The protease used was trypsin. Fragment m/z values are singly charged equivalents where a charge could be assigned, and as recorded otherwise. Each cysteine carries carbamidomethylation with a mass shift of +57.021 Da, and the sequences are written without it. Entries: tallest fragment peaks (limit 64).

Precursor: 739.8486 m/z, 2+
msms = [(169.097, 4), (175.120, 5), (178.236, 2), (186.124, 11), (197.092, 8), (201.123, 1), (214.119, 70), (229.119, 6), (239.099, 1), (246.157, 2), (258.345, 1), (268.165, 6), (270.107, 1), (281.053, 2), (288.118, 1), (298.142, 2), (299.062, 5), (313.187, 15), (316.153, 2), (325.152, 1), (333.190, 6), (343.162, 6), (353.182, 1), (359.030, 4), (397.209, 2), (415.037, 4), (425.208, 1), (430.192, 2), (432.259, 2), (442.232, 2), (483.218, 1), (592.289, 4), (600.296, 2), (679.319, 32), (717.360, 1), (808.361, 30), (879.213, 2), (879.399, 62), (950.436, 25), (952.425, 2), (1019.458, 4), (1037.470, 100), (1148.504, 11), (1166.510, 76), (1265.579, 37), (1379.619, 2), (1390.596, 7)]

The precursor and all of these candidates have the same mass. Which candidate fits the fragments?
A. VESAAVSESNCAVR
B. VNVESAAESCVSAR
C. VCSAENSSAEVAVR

The answer is B, VNVESAAESCVSAR. Ion types: b and y; matched: 4 for A, 17 for B and 2 for C.

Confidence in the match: confident
Interpreted peaks: 175.120 y1, 246.157 y2, 333.190 y3, 432.259 y4, 592.289 y5, 679.319 y6, 808.361 y7, 879.399 y8, 950.436 y9, 1037.470 y10, 1166.510 y11, 1265.579 y12, 1379.619 y13, 214.119 b2, 313.187 b3, 442.232 b4, 600.296 b6, 1019.458 y10-H2O, 1148.504 y11-H2O, 197.092 b2-NH3, 425.208 b4-NH3, 186.124 a2, 201.123 VE-CO internal, 229.119 VE internal, 270.107 ESA-H2O internal, 288.118 ESA internal, 298.142 VES-H2O internal, 316.153 VES internal, 325.152 NVE-H2O internal, 343.162 NVE internal, 430.192 NVES internal